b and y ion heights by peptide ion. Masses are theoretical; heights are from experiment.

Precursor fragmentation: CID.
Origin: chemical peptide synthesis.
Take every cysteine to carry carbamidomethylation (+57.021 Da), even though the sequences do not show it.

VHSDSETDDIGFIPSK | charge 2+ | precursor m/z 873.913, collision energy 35
324.167 3 b3
331.198 38 y3
439.194 5 b4
444.282 15 y4
493.689 1 b9^2+
496.258 1 y9^2+
526.226 2 b5
546.782 1 y10^2+
591.350 3 y5
611.304 1 y11^2+
648.372 16 y6
652.276 2 b12^2+
654.820 1 y12^2+
655.268 9 b6
708.818 1 b13^2+
712.333 1 y13^2+
755.849 2 y14^2+
756.316 4 b7
757.344 3 b14^2+
761.456 20 y7
824.378 22 y15^2+
876.483 1 y8
986.370 18 b9
991.509 8 y9
1092.557 15 y10
1099.454 22 b10
1156.475 3 b11
1221.600 8 y11
1303.544 28 b12
1308.632 12 y12
1416.628 100 b13
1423.659 13 y13
1510.691 68 y14
1513.681 1 b14
1600.713 2 b15

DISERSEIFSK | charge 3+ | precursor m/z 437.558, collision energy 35
147.113 1 y1
191.110 1 y3^2+
229.118 8 b2
234.145 1 y2
247.652 1 y4^2+
301.151 1 b5^2+
312.174 1 y5^2+
316.150 1 b3
344.667 1 b6^2+
381.213 1 y3
409.188 1 b7^2+
465.730 1 b8^2+
494.297 1 y4
498.261 2 y8^2+
539.264 1 b9^2+
541.777 100 y9^2+
582.780 1 b10^2+
598.320 1 y10^2+
601.294 1 b5
623.340 1 y5
688.326 1 b6
710.372 1 y6
817.369 1 b7

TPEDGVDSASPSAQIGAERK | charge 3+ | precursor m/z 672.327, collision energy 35
199.108 5 b2
280.661 2 y5^2+
303.214 11 y2
328.150 5 b3
337.203 8 y6^2+
401.233 2 y7^2+
432.257 7 y3
436.751 6 y8^2+
443.177 16 b4
480.267 5 y9^2+
500.199 4 b5
503.294 6 y4
528.793 24 y10^2+
560.315 44 y5
572.309 26 y11^2+
599.267 20 b6
607.828 18 y12^2+
651.344 59 y13^2+
673.399 1 y6
708.857 100 y14^2+
714.294 11 b7
758.392 21 y15^2+
786.902 65 y16^2+
801.326 13 b8
801.458 13 y7
844.416 71 y17^2+
872.363 13 b9
872.495 13 y8
908.937 59 y18^2+
934.935 3 b19^2+
959.395 17 b10
959.527 17 y9
1056.448 11 b11
1056.580 11 y10
1143.480 4 b12
1143.612 4 y11
1214.517 2 b13
1214.649 2 y12
1301.681 1 y13
1342.576 4 b14
1455.660 1 b15

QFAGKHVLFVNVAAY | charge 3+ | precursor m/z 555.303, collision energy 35
182.081 9 y1
253.118 5 y2
276.134 1 b2
324.155 1 y3
335.177 1 b6^2+
347.171 1 b3
384.711 1 b7^2+
404.193 1 b4
423.224 1 y4
441.253 1 b8^2+
514.787 1 b9^2+
532.288 1 b5
537.267 3 y5
564.322 1 b10^2+
621.343 1 b11^2+
636.335 1 y6
659.369 1 y12^2+
669.347 1 b6
670.877 6 b12^2+
694.888 1 y13^2+
706.396 39 b13^2+
741.914 100 b14^2+
768.415 1 b7
768.422 1 y14^2+
783.404 1 y7
881.499 1 b8
896.488 1 y8
995.556 1 y9
1127.636 1 b10

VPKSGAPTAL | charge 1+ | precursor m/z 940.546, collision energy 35
304.187 1 y3
325.223 3 b3
401.239 15 y4
412.255 6 b4
469.277 1 b5
472.277 2 y5
529.298 1 y6
540.314 100 b6
616.330 7 y7
637.367 3 b7
738.414 12 b8
744.425 73 y8
809.452 75 b9
841.478 26 y9

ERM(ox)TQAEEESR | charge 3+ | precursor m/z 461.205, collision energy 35
175.119 7 y1
217.097 1 b3^2+
260.622 4 y4^2+
262.151 17 y2
267.621 5 b4^2+
325.143 10 y5^2+
331.650 22 b5^2+
360.662 30 y6^2+
367.169 45 b6^2+
391.194 33 y3
424.691 15 y7^2+
431.690 45 b7^2+
433.186 12 b3
475.215 3 y8^2+
496.211 14 b8^2+
520.236 100 y4
534.234 11 b4
560.732 4 b9^2+
604.248 4 b10^2+
649.279 58 y5
662.293 15 b5
720.316 41 y6
733.330 8 b6
848.374 2 y7
862.372 1 b7
991.415 1 b8

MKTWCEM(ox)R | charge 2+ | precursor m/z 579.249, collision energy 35
175.119 1 y1
260.143 18 b2
306.117 1 y4^2+
322.154 7 y2
361.190 7 b3
418.675 1 b6^2+
449.681 1 y6^2+
451.197 3 y3
492.193 1 b7^2+
513.728 10 y7^2+
547.270 100 b4
611.228 9 y4
707.300 2 b5
797.307 22 y5
836.343 8 b6
898.355 64 y6
983.378 2 b7
1026.450 2 y7

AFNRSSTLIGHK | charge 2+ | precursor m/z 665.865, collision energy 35
219.113 1 b2
284.172 7 y2
332.164 1 b6^2+
333.156 1 b3
341.193 23 y3
378.224 1 y7^2+
439.230 2 b8^2+
454.277 14 y4
489.257 8 b4
499.791 4 y9^2+
524.283 2 b10^2+
556.812 6 y10^2+
567.361 7 y5
576.289 5 b5
592.812 42 b11^2+
630.346 9 y11^2+
668.409 1 y6
755.441 6 y7
764.369 8 b7
842.473 7 y8
877.453 36 b8
990.537 100 b9
998.574 2 y9
1047.558 94 b10
1112.617 3 y10
1184.617 26 b11

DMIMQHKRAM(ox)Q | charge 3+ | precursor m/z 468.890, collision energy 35
147.076 5 y1
247.075 100 b2
261.129 1 y4^2+
294.112 2 y2
325.176 8 y5^2+
360.159 24 b3
457.735 78 y7^2+
521.250 11 y4
556.279 5 b9^2+
619.258 6 b5
629.796 69 b10^2+
645.317 16 y10^2+
649.345 3 y5
756.317 2 b6
786.404 4 y6
884.412 1 b7
914.463 1 y7
1040.513 1 b8